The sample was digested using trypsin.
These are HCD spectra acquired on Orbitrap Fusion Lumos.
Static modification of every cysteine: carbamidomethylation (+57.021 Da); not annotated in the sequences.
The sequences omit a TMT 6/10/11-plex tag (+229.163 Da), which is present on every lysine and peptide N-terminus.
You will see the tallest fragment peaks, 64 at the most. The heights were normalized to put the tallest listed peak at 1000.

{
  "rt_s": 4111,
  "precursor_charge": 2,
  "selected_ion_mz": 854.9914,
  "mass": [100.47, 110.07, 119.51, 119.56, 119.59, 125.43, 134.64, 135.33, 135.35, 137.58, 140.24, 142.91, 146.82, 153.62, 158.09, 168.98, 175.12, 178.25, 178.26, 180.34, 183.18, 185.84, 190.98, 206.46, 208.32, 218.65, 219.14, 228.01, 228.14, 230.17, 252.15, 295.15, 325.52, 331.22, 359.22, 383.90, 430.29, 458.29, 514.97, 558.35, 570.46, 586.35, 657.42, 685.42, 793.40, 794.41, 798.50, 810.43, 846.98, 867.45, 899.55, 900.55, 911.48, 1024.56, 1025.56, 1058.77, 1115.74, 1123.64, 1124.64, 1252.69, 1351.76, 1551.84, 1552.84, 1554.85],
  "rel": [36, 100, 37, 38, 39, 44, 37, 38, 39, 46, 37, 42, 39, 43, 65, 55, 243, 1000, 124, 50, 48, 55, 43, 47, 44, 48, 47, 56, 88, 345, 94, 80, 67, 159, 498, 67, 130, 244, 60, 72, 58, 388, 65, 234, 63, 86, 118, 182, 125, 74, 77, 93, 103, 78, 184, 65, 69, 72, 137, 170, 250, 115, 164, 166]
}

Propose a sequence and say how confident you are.
EVQVITPVNSTHR
Confidence: confident
Other contenders: n/a

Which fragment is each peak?
immonium H at 110.07, y1-NH3 at 158.09, y1 at 175.12, intact tag at 230.17, y2-NH3 at 295.15, a1 at 331.22, b1 at 359.22, a2 at 430.29, b2 at 458.29, a3 at 558.35, b3 at 586.35, a4 at 657.42, b4 at 685.42, y7-NH3 at 793.40, b5 at 798.50, y7 at 810.43, b6 at 899.55, y8 at 911.48, y9 at 1024.56, y10 at 1123.64

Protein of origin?
4Fe-4S ferredoxin iron-sulfur binding domain protein (Dhaf_2122, B8FS20), residues 349 to 361.

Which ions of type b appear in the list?
b1, b2, b3, b4, b5 and b6.

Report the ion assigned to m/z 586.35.
m/z 586.35 corresponds to b3, i.e. the first 3 residues (EVQ), charge 1+.